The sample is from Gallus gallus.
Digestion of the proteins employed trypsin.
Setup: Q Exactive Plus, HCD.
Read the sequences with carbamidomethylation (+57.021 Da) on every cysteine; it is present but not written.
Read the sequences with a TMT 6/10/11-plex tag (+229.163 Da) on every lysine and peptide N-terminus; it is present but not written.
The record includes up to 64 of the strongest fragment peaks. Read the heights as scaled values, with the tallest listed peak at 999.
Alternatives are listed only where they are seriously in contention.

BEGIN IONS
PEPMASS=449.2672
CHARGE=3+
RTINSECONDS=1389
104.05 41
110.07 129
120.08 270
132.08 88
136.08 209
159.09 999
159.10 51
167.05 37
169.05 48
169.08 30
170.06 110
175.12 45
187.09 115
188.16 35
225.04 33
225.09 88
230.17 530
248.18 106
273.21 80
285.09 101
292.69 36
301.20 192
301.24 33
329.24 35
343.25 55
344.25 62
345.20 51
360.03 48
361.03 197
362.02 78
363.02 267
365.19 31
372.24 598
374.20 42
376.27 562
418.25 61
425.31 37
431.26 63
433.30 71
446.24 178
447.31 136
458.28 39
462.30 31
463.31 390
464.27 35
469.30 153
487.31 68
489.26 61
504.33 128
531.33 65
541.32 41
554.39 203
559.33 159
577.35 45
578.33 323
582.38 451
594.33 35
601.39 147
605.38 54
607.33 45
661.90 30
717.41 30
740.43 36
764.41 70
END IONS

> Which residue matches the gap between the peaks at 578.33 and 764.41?
A difference of 186.08 is observed; it matches tryptophan (W), residue mass 186.08.

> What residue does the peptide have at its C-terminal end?
The residue is lysine (K).

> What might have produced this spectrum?
AAPLWDSK
Probability correct: 0.99

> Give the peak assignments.
159.09 is Imm-W | 230.17 is whole tag | 273.21 is a1 | 301.20 is b1 | 344.25 is a2 | 372.24 is b2 | 374.20 is y4-NH3++ | 376.27 is y1 | 463.31 is y2 | 469.30 is b3 | 554.39 is a4 | 578.33 is y3 | 582.38 is b4 | 764.41 is y4

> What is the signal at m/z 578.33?
At m/z 578.33: y3, corresponding to the last 3 residues (DSK), charge 1+.

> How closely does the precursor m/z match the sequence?
Taking 449.2675 as the calculated m/z, the error equals -0.7 ppm.

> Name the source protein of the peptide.
5'-AMP-activated protein kinase gamma-3 non-catalytic subunit (PRKAG3, Q4JK39), residues 119 to 126; number of other genes with the same peptide: 1.